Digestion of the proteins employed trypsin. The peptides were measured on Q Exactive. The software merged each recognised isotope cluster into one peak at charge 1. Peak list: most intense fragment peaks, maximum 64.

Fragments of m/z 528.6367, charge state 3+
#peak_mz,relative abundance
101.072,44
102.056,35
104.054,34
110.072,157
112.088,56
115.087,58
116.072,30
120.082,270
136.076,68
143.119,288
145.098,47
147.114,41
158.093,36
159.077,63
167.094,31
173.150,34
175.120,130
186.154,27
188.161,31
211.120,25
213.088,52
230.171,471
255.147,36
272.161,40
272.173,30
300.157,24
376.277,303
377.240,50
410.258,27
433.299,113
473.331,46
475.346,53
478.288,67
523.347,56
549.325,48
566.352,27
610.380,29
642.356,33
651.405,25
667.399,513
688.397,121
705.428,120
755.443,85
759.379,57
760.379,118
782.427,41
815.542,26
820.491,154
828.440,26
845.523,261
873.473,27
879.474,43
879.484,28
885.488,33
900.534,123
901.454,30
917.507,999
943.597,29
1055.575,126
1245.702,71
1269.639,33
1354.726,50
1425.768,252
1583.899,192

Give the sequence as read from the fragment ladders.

The 3+ precursor ion, m/z 528.6367, has neutral mass 1582.888 Da.

y-ion ladder, read starting at the C-terminus, from H2O plus a proton (19.018):
y1 376.277: +357.259 = K(+229.16)
y2 523.347: +147.070 = F
y3 610.380: +87.033 = S
y4 667.399: +57.019 = G
y5 782.427: +115.028 = a mass that would fit D
y6 879.474: +97.047 = P
From: last y ion; to: whole peptide (MH+); difference: 704.42 = residues left unassigned

b series from the N-terminal end, starting value H+ (1.007):
b1 377.240: +376.233 = F with the terminal +229.16
b2 478.288: +101.048 = T
b3 549.325: +71.037 = A
b4 705.428: +156.103 = R
b6 917.507: +212.079 = a gap, perhaps D + P

So far the sequence reads [+229.1629]-FTARP<115.028>GSFK[+229.1629], with masses in place of the unread parts.

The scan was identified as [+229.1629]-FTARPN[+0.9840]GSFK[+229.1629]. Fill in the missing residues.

115.028 = N[+0.9840] (calculated 115.027)
Its calculated mass is 1582.887 Da, and the precursor gives 1582.888.

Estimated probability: 0.99
Peak labels: 376.277 -> y1, 523.347 -> y2, 610.380 -> y3, 667.399 -> y4, 782.427 -> y5, 879.474 -> y6, 377.240 -> b1, 478.288 -> b2, 549.325 -> b3, 705.428 -> b4, 917.507 -> b6, 688.397 -> b4-NH3, 1583.899 -> parent, 213.088 -> int(PN[+0.9840]), 112.088 -> imm. R-NH3, 120.082 -> imm. F, 230.171 -> cleaved tag